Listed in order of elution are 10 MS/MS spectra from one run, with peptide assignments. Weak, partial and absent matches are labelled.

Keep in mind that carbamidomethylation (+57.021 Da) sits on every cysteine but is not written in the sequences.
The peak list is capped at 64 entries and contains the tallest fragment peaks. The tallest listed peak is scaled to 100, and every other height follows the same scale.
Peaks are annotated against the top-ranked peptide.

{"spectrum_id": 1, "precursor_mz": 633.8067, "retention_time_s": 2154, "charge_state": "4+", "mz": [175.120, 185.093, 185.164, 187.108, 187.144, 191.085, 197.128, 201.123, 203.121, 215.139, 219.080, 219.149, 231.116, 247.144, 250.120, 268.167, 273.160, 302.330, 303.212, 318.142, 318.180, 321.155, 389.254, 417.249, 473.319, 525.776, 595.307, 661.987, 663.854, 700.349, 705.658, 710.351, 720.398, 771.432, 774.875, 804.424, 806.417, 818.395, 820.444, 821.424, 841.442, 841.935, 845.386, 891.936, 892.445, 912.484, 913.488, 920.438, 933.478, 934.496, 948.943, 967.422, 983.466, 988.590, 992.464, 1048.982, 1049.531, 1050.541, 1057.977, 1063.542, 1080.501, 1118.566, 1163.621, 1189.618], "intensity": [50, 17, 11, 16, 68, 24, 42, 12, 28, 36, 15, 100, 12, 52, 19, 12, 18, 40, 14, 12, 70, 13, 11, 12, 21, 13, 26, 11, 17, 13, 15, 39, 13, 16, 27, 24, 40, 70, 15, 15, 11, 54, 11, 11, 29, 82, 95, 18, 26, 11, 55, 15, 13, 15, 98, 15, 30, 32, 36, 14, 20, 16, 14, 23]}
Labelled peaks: 175.120 -> y1 +R, 303.212 -> y2 +K, 473.319 -> y4 +GL, 804.424 -> y7 +SED, 933.478 -> y8 +E, 1118.566 -> y10 +GK, 1189.618 -> y11 +A, 595.307 -> y11(2+), 710.351 -> y13(2+) +TE, 774.875 -> y14(2+) +E, 818.395 -> y15(2+) +S, 891.936 -> y16(2+) +F, 920.438 -> y17(2+) +G, 948.943 -> y18(2+) +G, 992.464 -> y19(2+) +S, 661.987 -> y19(3+), 1057.977 -> y20(2+) +M, 705.658 -> y20(3+), 318.180 -> b3 +AVF, 417.249 -> b4 +V, 983.466 -> b10, 700.349 -> y6-NH3, 1048.982 -> y20-H2O(2+), 389.254 -> a4, 892.445 -> y16(2+) M+1
Top hit: AVFVMSGGFSETEAGKESEDGLKR with an M+1 precursor [firm, 99%]

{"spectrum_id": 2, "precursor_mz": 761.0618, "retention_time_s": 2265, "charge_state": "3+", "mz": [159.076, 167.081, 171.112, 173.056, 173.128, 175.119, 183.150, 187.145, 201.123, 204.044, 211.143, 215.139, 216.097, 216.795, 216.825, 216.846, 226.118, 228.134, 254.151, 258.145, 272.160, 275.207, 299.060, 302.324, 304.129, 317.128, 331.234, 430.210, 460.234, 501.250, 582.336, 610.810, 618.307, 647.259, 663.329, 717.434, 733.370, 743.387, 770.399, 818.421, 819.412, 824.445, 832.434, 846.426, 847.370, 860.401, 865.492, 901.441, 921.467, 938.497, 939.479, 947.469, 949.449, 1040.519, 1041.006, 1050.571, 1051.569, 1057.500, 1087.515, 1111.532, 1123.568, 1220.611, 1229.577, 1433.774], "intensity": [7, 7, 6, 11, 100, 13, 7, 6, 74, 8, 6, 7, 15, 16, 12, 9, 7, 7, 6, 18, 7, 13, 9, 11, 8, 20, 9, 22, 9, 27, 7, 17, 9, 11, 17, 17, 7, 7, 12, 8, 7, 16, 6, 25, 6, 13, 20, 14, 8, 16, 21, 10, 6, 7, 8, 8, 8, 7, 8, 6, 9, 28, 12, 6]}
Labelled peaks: 275.207 -> y2 +KK, 824.445 -> y7, 938.497 -> y8 +N, 1051.569 -> y9 +I, 1433.774 -> y13, 1040.519 -> y19(2+), 201.123 -> b2 +SI, 258.145 -> b3 +G, 847.370 -> b8, 1057.500 -> b10 +PI, 1229.577 -> b12 +TA, 921.467 -> y8-NH3, 173.128 -> a2
Top hit: SIGMGYHTPITAINGTYIDKK with an M+1 precursor [good, 90%]
Organism: Giardia duodenalis

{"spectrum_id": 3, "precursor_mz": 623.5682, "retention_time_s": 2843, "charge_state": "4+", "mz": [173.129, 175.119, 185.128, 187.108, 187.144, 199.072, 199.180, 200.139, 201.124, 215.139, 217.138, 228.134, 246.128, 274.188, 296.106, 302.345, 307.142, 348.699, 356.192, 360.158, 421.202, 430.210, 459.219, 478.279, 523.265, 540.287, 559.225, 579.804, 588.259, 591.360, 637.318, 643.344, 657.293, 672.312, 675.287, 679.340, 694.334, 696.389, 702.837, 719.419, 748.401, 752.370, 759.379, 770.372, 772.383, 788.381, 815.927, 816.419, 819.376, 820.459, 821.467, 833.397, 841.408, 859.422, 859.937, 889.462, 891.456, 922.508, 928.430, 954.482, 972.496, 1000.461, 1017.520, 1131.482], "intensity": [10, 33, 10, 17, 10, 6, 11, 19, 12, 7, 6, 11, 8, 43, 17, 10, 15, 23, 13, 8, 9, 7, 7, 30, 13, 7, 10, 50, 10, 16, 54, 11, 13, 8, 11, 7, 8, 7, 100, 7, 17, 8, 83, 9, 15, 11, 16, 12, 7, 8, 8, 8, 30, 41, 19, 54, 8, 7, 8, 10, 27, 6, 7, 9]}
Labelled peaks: 175.119 -> y1 +R, 274.188 -> y2 +V, 540.287 -> y4 +HE, 696.389 -> y5 +R, 348.699 -> y5(2+), 523.265 -> y8(2+) +FSD, 579.804 -> y9(2+) +L, 637.318 -> y10(2+) +D, 702.837 -> y11(2+) +M, 759.379 -> y12(2+) +L, 815.927 -> y13(2+) +L, 185.128 -> b2 +AL, 643.344 -> b7, 772.383 -> b8 +E, 859.422 -> b9 +S, 430.210 -> b9(2+), 972.496 -> b10 +L, 841.408 -> b9-H2O, 421.202 -> b9-H2O(2+), 954.482 -> b10-H2O, 173.129 -> internal SL-CO, 201.124 -> internal SL, 360.158 -> internal LMD
Top hit: ALKGGSEESLLMDLFSDRHEVR with an M+2 precursor [firm, 99%]

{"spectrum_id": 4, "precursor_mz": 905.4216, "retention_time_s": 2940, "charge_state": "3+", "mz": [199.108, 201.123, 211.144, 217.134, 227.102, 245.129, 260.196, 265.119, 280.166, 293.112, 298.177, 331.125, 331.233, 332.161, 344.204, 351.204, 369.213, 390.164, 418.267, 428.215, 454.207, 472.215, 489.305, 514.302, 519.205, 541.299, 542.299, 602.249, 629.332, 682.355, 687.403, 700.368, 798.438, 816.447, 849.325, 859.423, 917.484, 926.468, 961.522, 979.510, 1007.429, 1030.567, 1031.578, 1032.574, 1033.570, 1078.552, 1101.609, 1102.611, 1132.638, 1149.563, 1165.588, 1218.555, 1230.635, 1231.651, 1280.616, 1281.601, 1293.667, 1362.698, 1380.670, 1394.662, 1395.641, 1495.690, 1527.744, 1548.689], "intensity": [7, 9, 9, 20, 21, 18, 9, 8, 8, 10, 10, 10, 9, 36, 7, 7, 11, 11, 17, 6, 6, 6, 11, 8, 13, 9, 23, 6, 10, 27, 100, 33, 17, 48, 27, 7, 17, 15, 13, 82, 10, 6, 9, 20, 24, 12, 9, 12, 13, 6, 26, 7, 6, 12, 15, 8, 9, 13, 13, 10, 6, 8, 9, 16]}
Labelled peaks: 260.196 -> y2 +LK, 331.233 -> y3 +A, 418.267 -> y4 +S, 489.305 -> y5 +A, 687.403 -> y7 +PT, 344.204 -> y7(2+), 816.447 -> y8 +E, 979.510 -> y9 +Y, 1165.588 -> y10 +W, 1280.616 -> y11 +D, 1394.662 -> y12 +N, 1495.690 -> y13 +T, 245.129 -> b2 +PF, 332.161 -> b3 +S, 542.299 -> b5 +PI, 629.332 -> b6 +S, 700.368 -> b7 +A, 926.468 -> b9 +PE, 1218.555 -> b11 +YE, 1548.689 -> b14 +TND, 201.123 -> y4-NH3(2+), 798.438 -> y8-H2O, 682.355 -> b7-H2O, 217.134 -> a2, 514.302 -> a5, 199.108 -> internal PT, 211.144 -> internal PI, 227.102 -> internal PE, 265.119 -> internal EY-CO, 280.166 -> internal SPI-H2O, 293.112 -> internal EY, 298.177 -> internal SPI, 331.125 -> internal TND, 369.213 -> internal PISA, 390.164 -> internal PEY, 428.215 -> internal PTASA, 519.205 -> internal PEYE, 541.299 -> internal PTASAL
Top hit: PFSPISAPEYETNDWYEPTASALK with an M+1 precursor [tentative, 50%]; alternatively PFSPISAPEYETN[Deamidated]DWYEPTASALK [tentative, 40%]
The extra dalton could be deamidation or an isotope peak.

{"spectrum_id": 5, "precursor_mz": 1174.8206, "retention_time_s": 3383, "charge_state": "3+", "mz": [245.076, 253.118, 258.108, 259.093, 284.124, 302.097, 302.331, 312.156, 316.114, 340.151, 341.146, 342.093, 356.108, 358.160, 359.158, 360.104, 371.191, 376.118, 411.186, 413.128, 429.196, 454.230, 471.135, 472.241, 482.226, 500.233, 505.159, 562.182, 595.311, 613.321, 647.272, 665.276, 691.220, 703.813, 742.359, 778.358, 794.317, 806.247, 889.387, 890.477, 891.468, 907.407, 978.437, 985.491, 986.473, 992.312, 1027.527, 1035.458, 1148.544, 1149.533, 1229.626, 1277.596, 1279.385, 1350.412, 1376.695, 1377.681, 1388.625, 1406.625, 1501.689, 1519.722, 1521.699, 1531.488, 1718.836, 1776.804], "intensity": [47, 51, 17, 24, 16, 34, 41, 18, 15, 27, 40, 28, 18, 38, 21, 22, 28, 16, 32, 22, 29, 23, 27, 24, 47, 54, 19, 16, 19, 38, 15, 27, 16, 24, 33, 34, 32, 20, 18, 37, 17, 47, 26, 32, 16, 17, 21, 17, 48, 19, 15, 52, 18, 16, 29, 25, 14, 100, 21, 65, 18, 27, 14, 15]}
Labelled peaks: 253.118 -> y2 +AY, 1531.488 -> y14, 245.076 -> b2 +ED, 358.160 -> b3 +L, 429.196 -> b4 +A, 500.233 -> b5 +A, 613.321 -> b6 +L, 742.359 -> b7 +E, 985.491 -> b9 +KD, 1148.544 -> b10 +Y, 1277.596 -> b11 +E, 1406.625 -> b12 +E, 703.813 -> b12(2+), 1519.722 -> b13 +I, 1776.804 -> b16 +GAE, 340.151 -> b3-H2O, 411.186 -> b4-H2O, 482.226 -> b5-H2O, 595.311 -> b6-H2O, 1388.625 -> b12-H2O, 1501.689 -> b13-H2O, 472.241 -> a5, 258.108 -> internal GAE, 259.093 -> internal EE, 302.097 -> internal DGE, 316.114 -> internal EGE, 342.093 -> internal EDD-H2O, 359.158 -> internal GAET, 360.104 -> internal EDD, 371.191 -> internal DLAA, 376.118 -> internal EDM, 505.159 -> internal EDME
Top hit: EDLAALEKDYEEIGAETLGDGEGEDMEEDDAY with an M+1 precursor [good, 90%]
Organism: Giardia duodenalis

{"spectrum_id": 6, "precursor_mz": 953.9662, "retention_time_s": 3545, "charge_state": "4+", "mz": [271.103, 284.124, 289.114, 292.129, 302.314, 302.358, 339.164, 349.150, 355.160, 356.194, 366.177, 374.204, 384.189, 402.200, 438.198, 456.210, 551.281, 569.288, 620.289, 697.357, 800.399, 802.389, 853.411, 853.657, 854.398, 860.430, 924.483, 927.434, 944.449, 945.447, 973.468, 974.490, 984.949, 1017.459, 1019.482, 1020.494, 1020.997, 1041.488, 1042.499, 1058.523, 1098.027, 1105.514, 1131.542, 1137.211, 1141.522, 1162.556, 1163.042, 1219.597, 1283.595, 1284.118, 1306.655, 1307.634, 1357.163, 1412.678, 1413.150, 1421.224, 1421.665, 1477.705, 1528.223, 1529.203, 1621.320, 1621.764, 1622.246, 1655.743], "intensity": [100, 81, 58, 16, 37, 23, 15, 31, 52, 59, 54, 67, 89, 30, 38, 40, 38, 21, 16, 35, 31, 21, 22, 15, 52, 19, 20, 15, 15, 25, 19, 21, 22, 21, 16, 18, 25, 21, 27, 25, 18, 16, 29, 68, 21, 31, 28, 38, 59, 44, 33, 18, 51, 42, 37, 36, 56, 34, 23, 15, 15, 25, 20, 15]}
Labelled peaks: 620.289 -> y5, 854.398 -> y7 +PH, 1017.459 -> y8 +Y, 1655.743 -> y13, 927.434 -> y15(2+) +VV, 984.949 -> y16(2+) +D, 1041.488 -> y17(2+) +L, 1098.027 -> y18(2+) +L, 1162.556 -> y19(2+) +E, 1283.595 -> y21(2+) +EI, 1357.163 -> y22(2+) +F, 1477.705 -> y24(2+) +LQ, 1528.223 -> y25(2+) +T, 1137.211 -> y29(3+), 289.114 -> b4, 402.200 -> b5 +I, 1412.678 -> y23-NH3(2+), 271.103 -> b4-H2O, 384.189 -> b5-H2O, 374.204 -> a5, 284.124 -> internal PAD, 355.160 -> internal PADA, 456.210 -> internal PADAT, 569.288 -> internal PADATL
Top hit: GSGSIPADATLQFEIELLDVVEKDHEYPHTNEEK with an M+2 precursor [good, 85%]; alternatively anything else [speculative, 15%]

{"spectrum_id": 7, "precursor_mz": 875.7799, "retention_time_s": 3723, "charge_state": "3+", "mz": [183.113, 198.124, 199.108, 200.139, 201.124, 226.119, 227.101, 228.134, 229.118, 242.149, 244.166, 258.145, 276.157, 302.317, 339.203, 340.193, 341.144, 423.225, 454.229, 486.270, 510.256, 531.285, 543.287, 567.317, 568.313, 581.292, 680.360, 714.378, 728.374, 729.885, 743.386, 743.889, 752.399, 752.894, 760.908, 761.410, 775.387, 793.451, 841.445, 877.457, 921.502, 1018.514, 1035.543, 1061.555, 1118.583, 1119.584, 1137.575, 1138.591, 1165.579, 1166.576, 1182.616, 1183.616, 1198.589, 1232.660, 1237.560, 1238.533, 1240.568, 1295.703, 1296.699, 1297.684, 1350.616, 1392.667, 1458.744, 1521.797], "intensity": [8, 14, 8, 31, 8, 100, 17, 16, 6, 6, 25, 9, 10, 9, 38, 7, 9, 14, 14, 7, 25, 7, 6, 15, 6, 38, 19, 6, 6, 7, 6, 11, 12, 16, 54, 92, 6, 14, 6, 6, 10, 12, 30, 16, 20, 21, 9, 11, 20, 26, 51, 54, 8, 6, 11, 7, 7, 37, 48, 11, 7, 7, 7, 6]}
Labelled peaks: 1237.560 -> y9, 1350.616 -> y10 +I, 1198.589 -> y20(2+)
Top hit: KVTEANSVISMLIDDMWICNKR with an M+2 precursor [tentative, 50%]; alternatively SGRTGLMAAASNNNLECARLLFEK with an M+2 precursor [speculative, 5%]; alternatively anything else [tentative, 45%]
More than one sequence is compatible with the scan.

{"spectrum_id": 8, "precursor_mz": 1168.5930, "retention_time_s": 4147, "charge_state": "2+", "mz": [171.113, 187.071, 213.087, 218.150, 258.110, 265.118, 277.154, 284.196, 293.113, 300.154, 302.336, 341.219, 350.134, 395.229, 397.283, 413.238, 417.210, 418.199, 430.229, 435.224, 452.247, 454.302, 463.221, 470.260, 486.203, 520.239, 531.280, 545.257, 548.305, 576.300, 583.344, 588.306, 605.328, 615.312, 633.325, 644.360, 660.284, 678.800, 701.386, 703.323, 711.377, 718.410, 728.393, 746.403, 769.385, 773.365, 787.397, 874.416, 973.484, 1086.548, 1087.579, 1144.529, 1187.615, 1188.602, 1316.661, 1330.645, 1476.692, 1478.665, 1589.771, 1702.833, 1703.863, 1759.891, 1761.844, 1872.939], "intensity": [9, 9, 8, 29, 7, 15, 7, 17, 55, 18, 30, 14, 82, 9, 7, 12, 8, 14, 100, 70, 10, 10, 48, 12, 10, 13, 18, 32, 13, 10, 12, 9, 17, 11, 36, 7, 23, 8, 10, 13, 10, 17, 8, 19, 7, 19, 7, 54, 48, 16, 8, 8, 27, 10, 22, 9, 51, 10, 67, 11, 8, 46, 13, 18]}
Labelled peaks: 218.150 -> y2 +AK, 430.229 -> y4 +PD, 545.257 -> y5 +D, 660.284 -> y6 +D, 773.365 -> y7 +L, 874.416 -> y8 +T, 973.484 -> y9 +V, 1187.615 -> y11 +TI, 1316.661 -> y12 +E, 1476.692 -> y13 +C, 1589.771 -> y14 +L, 1759.891 -> y16 +GI, 293.113 -> b2 +YE, 350.134 -> b3 +G, 463.221 -> b4 +I, 576.300 -> b5 +I, 633.325 -> b6 +G, 746.403 -> b7 +I, 615.312 -> b6-H2O, 728.393 -> b7-H2O, 265.118 -> a2, 435.224 -> a4, 548.305 -> a5, 605.328 -> a6, 718.410 -> a7, 171.113 -> internal GI, 187.071 -> internal EG, 213.087 -> internal DP, 284.196 -> internal GII, 300.154 -> internal EGI, 341.219 -> internal GIIG, 397.283 -> internal IIGI, 413.238 -> internal EGII
Top hit: YEGIIGILCETIVTLDDPDAK with an M+1 precursor [firm, 99%]
Organism: Giardia duodenalis

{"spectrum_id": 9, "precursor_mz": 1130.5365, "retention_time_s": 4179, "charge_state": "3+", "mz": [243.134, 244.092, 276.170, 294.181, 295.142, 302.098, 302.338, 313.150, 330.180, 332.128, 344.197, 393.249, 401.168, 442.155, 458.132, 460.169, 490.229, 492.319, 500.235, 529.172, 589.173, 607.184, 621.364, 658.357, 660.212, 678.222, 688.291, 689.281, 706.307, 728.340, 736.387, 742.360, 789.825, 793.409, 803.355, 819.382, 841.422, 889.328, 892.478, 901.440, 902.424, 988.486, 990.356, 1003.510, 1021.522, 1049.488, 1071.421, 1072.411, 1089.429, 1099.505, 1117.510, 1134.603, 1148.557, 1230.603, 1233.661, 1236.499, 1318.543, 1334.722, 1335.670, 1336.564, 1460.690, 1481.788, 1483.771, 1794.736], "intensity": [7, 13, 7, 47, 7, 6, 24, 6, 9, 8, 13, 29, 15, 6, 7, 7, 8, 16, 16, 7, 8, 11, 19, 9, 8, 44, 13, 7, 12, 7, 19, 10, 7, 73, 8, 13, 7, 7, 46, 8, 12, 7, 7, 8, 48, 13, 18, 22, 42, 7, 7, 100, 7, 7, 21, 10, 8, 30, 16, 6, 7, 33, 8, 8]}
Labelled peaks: 294.181 -> y2 +FK, 393.249 -> y3 +V, 492.319 -> y4 +V, 621.364 -> y5 +E, 736.387 -> y6 +D, 793.409 -> y7 +G, 892.478 -> y8 +V, 1021.522 -> y9 +E, 1134.603 -> y10 +I, 1233.661 -> y11 +V, 1334.722 -> y12 +T, 1481.788 -> y13 +F, 332.128 -> b3 +AME, 607.184 -> b5 +CD, 678.222 -> b6 +A, 889.328 -> b8 +PN, 990.356 -> b9 +T, 1089.429 -> b10 +V, 1236.499 -> b11 +F, 1794.736 -> b16, 276.170 -> y2-H2O, 1003.510 -> y9-H2O, 589.173 -> b5-H2O, 660.212 -> b6-H2O, 1071.421 -> b10-H2O, 1072.411 -> b10-NH3, 1318.543 -> b12-NH3, 243.134 -> internal EI, 244.092 -> internal NE, 295.142 -> internal PNT-H2O, 302.098 -> internal GDE, 313.150 -> internal PNT, 401.168 -> internal EVGD, 460.169 -> internal NESE, 490.229 -> internal FVNE, 658.357 -> internal PNTVFV
Top hit: AMECDAPNTVFVNESEIFTVIEVGDEVVFK with an M+1 precursor [firm, 98%]

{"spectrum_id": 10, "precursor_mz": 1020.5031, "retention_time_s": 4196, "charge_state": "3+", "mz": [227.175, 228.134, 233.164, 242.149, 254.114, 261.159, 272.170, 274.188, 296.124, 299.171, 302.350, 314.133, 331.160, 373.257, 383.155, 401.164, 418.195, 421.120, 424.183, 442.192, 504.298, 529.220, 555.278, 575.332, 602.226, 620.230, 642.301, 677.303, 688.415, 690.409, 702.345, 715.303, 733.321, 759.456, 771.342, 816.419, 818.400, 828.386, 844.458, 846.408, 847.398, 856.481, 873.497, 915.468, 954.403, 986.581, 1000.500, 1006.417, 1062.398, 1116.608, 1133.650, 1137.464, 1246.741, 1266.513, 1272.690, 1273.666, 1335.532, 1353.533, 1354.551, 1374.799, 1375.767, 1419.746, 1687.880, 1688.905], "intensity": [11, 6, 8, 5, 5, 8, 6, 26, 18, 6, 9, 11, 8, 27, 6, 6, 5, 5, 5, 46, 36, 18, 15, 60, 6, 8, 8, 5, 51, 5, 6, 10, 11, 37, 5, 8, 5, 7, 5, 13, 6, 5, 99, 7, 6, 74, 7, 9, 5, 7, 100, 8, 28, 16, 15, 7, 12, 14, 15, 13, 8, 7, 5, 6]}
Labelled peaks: 274.188 -> y2 +VR, 373.257 -> y3 +V, 504.298 -> y4 +M, 575.332 -> y5 +A, 688.415 -> y6 +L, 759.456 -> y7 +A, 873.497 -> y8 +N, 986.581 -> y9 +L, 1133.650 -> y10 +F, 1246.741 -> y11 +L, 1374.799 -> y12 +Q, 844.458 -> y15(2+) +PSE, 227.175 -> b2 +LI, 733.321 -> b7, 846.408 -> b8 +L, 856.481 -> y8-NH3, 1116.608 -> y10-NH3, 715.303 -> b7-H2O, 828.386 -> b8-H2O, 228.134 -> internal LN, 233.164 -> internal LF-CO, 242.149 -> internal QL, 261.159 -> internal LF, 296.124 -> internal ESP-H2O, 299.171 -> internal LNA, 314.133 -> internal ESP, 401.164 -> internal ESPS, 442.192 -> internal PSEQ, 555.278 -> internal PSEQL, 702.345 -> internal PSEQLF
Top hit: LISSCDGLCM[Oxidation]ESPSEQLFLNALAMVVR with an M+3 precursor [good, 85%]; alternatively LISSCDGLCMESP[Oxidation]SEQLFLNALAMVVR with an M+3 precursor [speculative, 5%]
Same sequence; the site is what is uncertain.

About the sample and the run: Material from Giardia duodenalis assemblage B was analysed. The sample: strain: WBC6; material: trophozoites; genotype: wild type (untransfected); medium: modified TYI-S-33. Protease used: trypsin. Instrument and fragmentation method: Q Exactive HF, HCD.